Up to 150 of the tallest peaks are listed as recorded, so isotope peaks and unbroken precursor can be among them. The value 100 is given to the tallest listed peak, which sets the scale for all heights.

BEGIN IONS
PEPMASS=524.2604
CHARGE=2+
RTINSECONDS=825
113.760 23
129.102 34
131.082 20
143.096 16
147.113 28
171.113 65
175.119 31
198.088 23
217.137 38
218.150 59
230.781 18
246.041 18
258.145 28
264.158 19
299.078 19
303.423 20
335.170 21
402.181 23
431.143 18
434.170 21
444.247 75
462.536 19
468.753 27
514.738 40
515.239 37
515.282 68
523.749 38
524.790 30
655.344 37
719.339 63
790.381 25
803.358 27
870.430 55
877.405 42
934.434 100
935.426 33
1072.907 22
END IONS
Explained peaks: 934.434 y10 | 444.247 y4 | 515.282 y5 | 171.113 b2 | 719.339 y7 | 218.150 y2 | 870.430 y10-CH4SO | 877.405 y9 | 655.344 y7-CH4SO | 129.102 y1-H2O | 258.145 b3 | 147.113 y1 | 790.381 y8
Proposed peptide: IGSAGM(ox)APEAK
Probability correct: 99%
Close rivals: -
Modifications: oxidation on M6
Calculated mass: 1046.5066 Da
Mass error: -0.4 ppm
Matched intensity: 53%
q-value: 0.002
Species: Mycobacterium tuberculosis
Measured neutral mass: 1046.506 Da
Termini: one end was not made by the enzyme
Order not fixed by the main ion series: G5-M6, P8-E9

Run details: Species listed for the study: Homo sapiens and Mycobacterium tuberculosis H37Rv. Recorded for this sample: material: exhaled breath condensate; extract: total protein, trypsin digest. The proteins underwent trypsin digestion. Spectrometer: Q Exactive HF-X.